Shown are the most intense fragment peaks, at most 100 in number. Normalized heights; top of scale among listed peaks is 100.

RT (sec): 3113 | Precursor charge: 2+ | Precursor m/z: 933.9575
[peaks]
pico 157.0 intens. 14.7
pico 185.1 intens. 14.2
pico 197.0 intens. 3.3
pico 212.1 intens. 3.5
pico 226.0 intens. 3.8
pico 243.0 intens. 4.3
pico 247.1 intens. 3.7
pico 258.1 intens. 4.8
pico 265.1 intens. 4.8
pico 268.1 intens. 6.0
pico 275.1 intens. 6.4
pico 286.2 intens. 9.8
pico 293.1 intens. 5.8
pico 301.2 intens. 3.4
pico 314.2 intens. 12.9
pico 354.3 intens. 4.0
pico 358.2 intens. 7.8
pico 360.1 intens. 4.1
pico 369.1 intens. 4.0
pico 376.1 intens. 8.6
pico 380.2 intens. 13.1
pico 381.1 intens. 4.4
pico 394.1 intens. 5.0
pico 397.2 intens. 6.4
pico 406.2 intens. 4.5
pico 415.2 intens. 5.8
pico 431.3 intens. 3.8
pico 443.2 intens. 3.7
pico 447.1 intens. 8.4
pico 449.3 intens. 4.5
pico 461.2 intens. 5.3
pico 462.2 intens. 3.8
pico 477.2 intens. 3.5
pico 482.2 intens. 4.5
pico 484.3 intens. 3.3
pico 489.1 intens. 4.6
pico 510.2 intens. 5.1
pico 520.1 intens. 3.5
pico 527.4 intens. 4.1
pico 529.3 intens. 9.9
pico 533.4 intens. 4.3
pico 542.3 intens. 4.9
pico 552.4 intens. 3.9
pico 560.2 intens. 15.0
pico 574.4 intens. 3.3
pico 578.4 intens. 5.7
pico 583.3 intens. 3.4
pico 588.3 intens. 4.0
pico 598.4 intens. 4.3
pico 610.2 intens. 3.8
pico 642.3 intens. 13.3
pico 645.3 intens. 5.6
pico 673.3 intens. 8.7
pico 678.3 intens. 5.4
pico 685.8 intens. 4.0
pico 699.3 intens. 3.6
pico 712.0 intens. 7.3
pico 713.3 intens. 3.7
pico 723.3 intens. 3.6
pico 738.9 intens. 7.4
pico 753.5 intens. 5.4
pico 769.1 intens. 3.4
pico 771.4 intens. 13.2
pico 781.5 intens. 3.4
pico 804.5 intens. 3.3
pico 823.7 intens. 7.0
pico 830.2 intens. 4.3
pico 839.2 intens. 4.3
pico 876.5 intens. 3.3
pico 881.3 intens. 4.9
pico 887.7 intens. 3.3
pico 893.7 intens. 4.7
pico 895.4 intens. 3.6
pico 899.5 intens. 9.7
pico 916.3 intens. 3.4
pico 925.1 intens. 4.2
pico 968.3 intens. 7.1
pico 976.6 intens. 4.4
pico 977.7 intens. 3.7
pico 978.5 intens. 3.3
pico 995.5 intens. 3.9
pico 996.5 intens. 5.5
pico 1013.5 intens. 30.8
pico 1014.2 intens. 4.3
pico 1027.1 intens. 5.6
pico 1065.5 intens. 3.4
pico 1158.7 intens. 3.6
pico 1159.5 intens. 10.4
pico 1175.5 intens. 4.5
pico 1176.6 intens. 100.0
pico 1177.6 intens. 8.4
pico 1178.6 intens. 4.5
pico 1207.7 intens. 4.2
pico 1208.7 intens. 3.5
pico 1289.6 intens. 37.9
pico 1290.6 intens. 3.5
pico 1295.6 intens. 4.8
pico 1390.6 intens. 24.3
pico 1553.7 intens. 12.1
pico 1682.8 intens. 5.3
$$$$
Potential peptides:
1. ALEYTIYNQELNETR[+10.0083] [99%]
Modifications: a heavy SILAC label on R15 | Precursor error: -1.6 ppm | Intensity explained: 54% | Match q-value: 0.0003 | Protein match: Structural maintenance of chromosomes protein 3 (SMC3, Q9UQE7) | Protein's organism: Homo sapiens | Precursor neutral mass: 1865.900 Da | Stretches of unproven order: A1-E3, E13-R15
Peak annotations:
415.2,y3+
529.3,y4+
642.3,y5+
771.4,y6+
899.5,y7+
1013.5,y8+
1176.6,y9+
1289.6,y10+
1390.6,y11+
1553.7,y12+
314.2,b3+
477.2,b4+
578.4,b5+
268.1,y2-H2O+
397.2,y3-H2O+
753.5,y6-H2O+
995.5,y8-H2O+
996.5,y8-NH3+
1159.5,y9-NH3+
560.2,b5-H2O+
673.3,b6-H2O+
157.0,a2+
449.3,a4+
185.1,y1+ or b2+
286.2,y2+ or a3+
1177.6,y9+ iso1
1290.6,y10+ iso1

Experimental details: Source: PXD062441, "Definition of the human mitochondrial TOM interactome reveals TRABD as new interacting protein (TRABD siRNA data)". organism=Homo sapiens. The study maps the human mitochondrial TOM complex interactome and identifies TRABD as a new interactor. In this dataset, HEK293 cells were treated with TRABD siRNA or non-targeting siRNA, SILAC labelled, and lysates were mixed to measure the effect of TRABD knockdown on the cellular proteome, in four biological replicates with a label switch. Conditions of this sample: strain: HEK293 Flp-In T-REx; material: whole cell lysate; medium: SILAC DMEM high glucose with 10% dialyzed FBS; time: 72 h after siRNA transfection; silac mix: TRABD siRNA versus non-targeting siRNA. The digestion used trypsin. Instrument: Orbitrap Ascend; fragmentation: HCD. Expect fragment mass errors of up to 0.5 m/z.